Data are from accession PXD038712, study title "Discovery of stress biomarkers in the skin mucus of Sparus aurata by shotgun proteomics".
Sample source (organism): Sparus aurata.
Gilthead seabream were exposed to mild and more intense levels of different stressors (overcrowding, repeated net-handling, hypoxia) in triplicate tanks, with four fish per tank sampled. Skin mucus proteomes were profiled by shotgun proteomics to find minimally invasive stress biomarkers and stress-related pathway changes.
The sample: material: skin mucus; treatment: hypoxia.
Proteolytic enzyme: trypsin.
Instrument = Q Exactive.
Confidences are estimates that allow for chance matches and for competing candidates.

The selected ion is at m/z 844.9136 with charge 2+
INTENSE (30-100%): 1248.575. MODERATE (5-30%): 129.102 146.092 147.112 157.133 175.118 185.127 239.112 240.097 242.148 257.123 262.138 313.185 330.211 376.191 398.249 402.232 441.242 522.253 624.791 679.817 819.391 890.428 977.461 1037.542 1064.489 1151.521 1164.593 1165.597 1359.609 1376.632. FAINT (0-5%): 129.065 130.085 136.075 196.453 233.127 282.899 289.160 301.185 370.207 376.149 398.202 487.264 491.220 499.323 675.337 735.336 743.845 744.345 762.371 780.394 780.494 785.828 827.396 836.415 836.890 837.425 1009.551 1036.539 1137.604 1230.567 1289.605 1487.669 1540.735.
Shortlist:
#1 ALQQPSSSAGSALDSGGR	99%
Modified residues: none | Chemical formula: C67H113N23O28 | Precursor mass error: +0.1 ppm | Matched intensity: 62% | Stretches of unproven order: A1-L2, A12-L13
Labelled peaks: y1 175.12; y3 289.16; y4 376.19; y5 491.22; y7 675.34; y8 762.37; y9 819.39; y10 890.43; y11 977.46; y12 1064.49; y13 1151.52; y14 1248.58; y14²⁺ 624.79; y15 1376.63; b2 185.13; b3 313.19; b4 441.24; y14-H2O 1230.57; y15-NH3 1359.61; y15-H2O²⁺ 679.82; y16-NH3 1487.67; y16-H2O²⁺ 743.85; a2 157.13; internal AG 129.07; internal LQ 242.15; internal QQ 257.12; internal LQQ 370.21; y16-H2O²⁺ 13C 744.35